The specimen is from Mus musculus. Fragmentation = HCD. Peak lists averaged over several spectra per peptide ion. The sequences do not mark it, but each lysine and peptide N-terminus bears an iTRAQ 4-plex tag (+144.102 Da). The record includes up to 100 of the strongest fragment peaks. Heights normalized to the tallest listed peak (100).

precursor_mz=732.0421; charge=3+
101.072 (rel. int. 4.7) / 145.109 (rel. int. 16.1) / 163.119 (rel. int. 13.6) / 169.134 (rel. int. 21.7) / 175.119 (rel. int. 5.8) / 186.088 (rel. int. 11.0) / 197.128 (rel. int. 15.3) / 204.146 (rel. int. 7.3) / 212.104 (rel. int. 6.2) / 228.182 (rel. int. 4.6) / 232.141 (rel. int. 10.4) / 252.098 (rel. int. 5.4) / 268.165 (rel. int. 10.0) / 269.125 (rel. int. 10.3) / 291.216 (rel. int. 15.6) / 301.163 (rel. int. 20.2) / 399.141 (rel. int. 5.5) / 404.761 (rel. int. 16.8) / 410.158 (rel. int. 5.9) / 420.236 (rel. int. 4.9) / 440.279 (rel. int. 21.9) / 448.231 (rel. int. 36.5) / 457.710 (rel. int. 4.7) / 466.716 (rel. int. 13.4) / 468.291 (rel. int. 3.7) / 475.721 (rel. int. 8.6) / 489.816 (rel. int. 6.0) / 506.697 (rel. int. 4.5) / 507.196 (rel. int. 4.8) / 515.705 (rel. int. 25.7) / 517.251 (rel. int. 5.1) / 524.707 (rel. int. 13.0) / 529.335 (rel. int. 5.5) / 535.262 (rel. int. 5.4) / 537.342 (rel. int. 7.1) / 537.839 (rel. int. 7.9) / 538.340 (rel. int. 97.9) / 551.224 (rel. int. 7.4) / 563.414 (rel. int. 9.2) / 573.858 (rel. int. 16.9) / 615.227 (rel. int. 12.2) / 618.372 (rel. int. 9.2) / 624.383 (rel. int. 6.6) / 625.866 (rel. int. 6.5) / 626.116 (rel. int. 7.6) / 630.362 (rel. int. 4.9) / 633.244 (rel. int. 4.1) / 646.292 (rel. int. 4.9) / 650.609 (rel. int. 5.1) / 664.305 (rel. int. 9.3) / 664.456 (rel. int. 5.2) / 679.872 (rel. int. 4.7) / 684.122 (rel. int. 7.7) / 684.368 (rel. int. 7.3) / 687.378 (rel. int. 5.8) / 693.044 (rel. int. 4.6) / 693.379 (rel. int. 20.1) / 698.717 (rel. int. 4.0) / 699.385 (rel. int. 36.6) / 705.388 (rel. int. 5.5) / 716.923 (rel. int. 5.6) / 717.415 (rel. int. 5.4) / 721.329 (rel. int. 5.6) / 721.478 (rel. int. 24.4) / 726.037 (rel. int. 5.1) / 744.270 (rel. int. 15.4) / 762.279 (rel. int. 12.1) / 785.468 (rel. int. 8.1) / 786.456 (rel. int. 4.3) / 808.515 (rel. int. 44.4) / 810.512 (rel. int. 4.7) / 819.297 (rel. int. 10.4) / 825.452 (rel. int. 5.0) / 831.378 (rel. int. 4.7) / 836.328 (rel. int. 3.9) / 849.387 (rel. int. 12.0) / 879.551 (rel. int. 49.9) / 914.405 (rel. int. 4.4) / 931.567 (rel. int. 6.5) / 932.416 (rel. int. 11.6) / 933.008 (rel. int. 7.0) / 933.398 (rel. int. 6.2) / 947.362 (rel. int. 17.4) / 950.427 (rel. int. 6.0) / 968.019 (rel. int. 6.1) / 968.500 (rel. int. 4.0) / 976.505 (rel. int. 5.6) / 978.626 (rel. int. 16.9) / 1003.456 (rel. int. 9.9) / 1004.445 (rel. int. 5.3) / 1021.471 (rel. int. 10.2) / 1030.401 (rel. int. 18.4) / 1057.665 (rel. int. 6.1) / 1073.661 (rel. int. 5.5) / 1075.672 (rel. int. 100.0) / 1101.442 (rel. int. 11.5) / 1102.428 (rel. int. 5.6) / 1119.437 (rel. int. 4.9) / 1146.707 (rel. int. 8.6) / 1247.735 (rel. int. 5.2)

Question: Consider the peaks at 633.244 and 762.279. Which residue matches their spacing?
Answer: Delta = 129.035; match: glutamate (E) (residue mass 129.043).

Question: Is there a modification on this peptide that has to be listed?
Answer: Yes, this peptide has phosphorylation on S2.

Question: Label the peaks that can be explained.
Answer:
| m/z | ion |
|---|---|
| 291.22 | y1 +K |
| 563.41 | y2 +K |
| 664.46 | y3 +T |
| 721.48 | y4 +G |
| 808.52 | y5 +S |
| 404.76 | y5²⁺ |
| 879.55 | y6 +A |
| 440.28 | y6²⁺ |
| 978.63 | y7 +V |
| 489.82 | y7²⁺ |
| 1075.67 | y8 +P |
| 538.34 | y8²⁺ |
| 1146.71 | y9 +A |
| 573.86 | y9²⁺ |
| 624.38 | y10²⁺ +T |
| 716.92 | y12²⁺ +GQ |
| 232.14 | b1 +S |
| 399.14 | b2 +S[Phospho] |
| 633.24 | b4 +FS |
| 762.28 | b5 +E |
| 819.30 | b6 +G |
| 947.36 | b7 +Q |
| 1119.44 | b9 +TA |
| 1057.67 | y8-H2O |
| 529.34 | y8-H2O²⁺ |
| 933.01 | y16-H3PO4²⁺ |
| 301.16 | b2-H3PO4 |
| 448.23 | b3-H3PO4 |
| 535.26 | b4-H3PO4 |
| 615.23 | b4-H2O |
| 664.31 | b5-H3PO4 |
| 744.27 | b5-H2O |
| 721.33 | b6-H3PO4 |
| 849.39 | b7-H3PO4 |
| 950.43 | b8-H3PO4 |
| 1030.40 | b8-H2O |
| 1021.47 | b9-H3PO4 |
| 1101.44 | b9-H2O |
| 1102.43 | b9-NH3 |
| 204.15 | a1 |
| 699.39 | precursor-H3PO4³⁺ |
| 726.04 | precursor-H2O³⁺ |
| 169.13 | internal-PV-CO |
| 186.09 | internal-GQ |
| 197.13 | internal-PV |
| 268.17 | internal-APV |
| 101.07 | Q immonium |
| 145.11 | tag ion |
| 717.42 | y12²⁺ iso1 |

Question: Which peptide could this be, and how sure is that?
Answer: SS[Phospho]FSEGQTAPVASGTKK
Estimated confidence: 90%
Alternative assignments: S[Phospho]SFSEGQTAPVASGTKK (10%)